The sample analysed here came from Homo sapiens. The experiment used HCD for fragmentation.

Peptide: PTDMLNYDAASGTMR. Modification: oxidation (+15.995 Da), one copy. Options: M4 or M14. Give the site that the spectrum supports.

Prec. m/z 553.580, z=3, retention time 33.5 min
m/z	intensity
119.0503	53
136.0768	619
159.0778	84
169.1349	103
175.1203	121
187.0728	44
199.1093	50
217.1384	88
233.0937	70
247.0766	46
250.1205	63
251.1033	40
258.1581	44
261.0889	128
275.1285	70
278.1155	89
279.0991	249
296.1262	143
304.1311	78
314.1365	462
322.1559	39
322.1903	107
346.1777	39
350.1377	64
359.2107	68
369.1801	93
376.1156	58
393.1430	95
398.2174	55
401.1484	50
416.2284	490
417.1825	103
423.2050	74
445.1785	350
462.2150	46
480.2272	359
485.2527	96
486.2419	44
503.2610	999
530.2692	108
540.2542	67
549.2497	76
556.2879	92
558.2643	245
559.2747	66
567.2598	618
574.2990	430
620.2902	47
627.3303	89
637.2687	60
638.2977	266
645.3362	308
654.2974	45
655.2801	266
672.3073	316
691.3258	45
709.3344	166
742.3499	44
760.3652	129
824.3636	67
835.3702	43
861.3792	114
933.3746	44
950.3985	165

Looking at b4 at 445.1785, y4 at 480.2272 and y5 at 567.2598, the match is with M14, not with M4. Site = M14; peptide = PTDMLNYDAASGTM(+15.99)R.

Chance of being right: 0.99
Fragment annotation: 136.0768 Y immonium, 159.0778 int(AS), 175.1203 y1, 187.0728 int(DA), 199.1093 b2, 247.0766 int(DM), 250.1205 int(NY-28), 251.1033 int(YD-28), 258.1581 y2-64, 275.1285 y5-18^2, 278.1155 int(NY), 279.0991 int(YD), 296.1262 b3-18, 314.1365 b3, 322.1559 y2, 350.1377 int(YDA), 393.1430 int(NYD), 416.2284 y4-64, 417.1825 a4, 423.2050 y3, 445.1785 b4, 462.2150 y4-18, 480.2272 y4, 503.2610 y5-64, 530.2692 a5, 540.2542 b5-18, 549.2497 y5-18, 558.2643 b5, 567.2598 y5, 574.2990 y6-64, 620.2902 y6-18, 638.2977 y6, 645.3362 y7-64, 654.2974 b6-18, 655.2801 b6-17, 672.3073 b6, 691.3258 y7-18, 709.3344 y7, 760.3652 y8-64, 824.3636 y8, 835.3702 b7, 933.3746 b8-17, 950.3985 b8